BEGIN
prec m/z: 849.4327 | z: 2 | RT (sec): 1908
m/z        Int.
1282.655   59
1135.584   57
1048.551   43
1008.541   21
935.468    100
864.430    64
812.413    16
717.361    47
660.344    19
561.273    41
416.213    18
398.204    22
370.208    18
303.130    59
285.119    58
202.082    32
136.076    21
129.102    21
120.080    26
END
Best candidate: SNTLFSLAFGVGSQNR
How sure: 99%
Mass error: -1.4 ppm
Intensity explained: 87%
Bond coverage: 10 of 15
Precursor neutral mass: 1696.851 Da
Residues the ladder does not order: S1-N2, G12-R16
Fragment ions:
- y5, 561.273
- y6, 660.344
- y7, 717.361
- y8, 864.430
- y9, 935.468
- y10, 1048.551
- y11, 1135.584
- y12, 1282.655
- b2, 202.082
- b3, 303.130
- b4, 416.213
- b3-H2O, 285.119
- b4-H2O, 398.204
- imm F, 120.080

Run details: Recorded for this sample: material: biological traces on historical clothing; extract: SDS-PAGE single band, trypsin digest. The digesting enzyme was trypsin. Analysis was carried out on Orbitrap Astral.